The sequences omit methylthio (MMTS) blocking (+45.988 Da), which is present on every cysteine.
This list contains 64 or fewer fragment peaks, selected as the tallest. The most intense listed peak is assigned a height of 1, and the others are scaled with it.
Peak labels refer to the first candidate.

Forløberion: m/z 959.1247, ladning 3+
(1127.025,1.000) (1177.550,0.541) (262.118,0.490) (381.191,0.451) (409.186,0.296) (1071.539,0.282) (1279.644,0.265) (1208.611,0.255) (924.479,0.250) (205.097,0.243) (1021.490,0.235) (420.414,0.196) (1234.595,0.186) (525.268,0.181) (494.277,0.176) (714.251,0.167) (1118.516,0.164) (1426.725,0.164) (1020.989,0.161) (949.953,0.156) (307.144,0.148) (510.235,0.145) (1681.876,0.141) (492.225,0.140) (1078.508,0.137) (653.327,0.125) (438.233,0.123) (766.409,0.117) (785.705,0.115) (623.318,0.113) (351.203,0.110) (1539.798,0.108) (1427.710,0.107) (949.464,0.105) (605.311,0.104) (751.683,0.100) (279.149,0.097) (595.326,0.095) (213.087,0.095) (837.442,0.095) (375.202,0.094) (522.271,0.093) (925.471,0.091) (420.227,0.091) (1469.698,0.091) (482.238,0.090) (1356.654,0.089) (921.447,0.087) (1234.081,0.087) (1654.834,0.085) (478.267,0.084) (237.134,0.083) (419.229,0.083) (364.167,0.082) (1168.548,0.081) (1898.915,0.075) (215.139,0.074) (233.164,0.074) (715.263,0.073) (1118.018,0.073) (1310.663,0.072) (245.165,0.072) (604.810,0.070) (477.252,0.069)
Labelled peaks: 351.203: y3 +GFK, 438.233: y4 +S, 525.268: y5 +S, 653.327: y6 +Q, 766.409: y7 +I, 837.442: y8 +A, 419.229: y8++, 924.479: y9 +S, 1071.539: y10 +F, 1208.611: y11 +H, 604.810: y11++, 1279.644: y12 +A, 1426.725: y13 +F, 1539.798: y14 +L, 1654.834: y15 +D, 949.464: y18++ +GGE, 1020.989: y19++ +E(+14.02), 1078.508: y20++ +D, 1127.025: y21++ +P, 1177.550: y22++ +T, 1234.081: y23++ +I, 205.097: b2 +GF, 262.118: b3 +G, 409.186: b4 +F, 522.271: b5 +I, 623.318: b6 +T, 420.227: y4-H2O, 375.202: y7-NH3++, 1118.018: y21-H2O++, 1118.516: y21-NH3++, 1168.548: y22-H2O++, 605.311: b6-H2O, 381.191: a4, 494.277: a5, 595.326: a6, 213.087: PD internal, 215.139: IT internal, 1021.490: y19++ M+1
Best match: GFGFITPDE(+14.02)GGEDLFAHFSAIQSSGFK
How sure: moderate
Other contenders: GFGFITPDEGGE(+14.02)DLFAHFSAIQSSGFK (very weak)
Observed mass: 2874.352 Da

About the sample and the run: Protease for the digest: trypsin. Instrument | Q Exactive.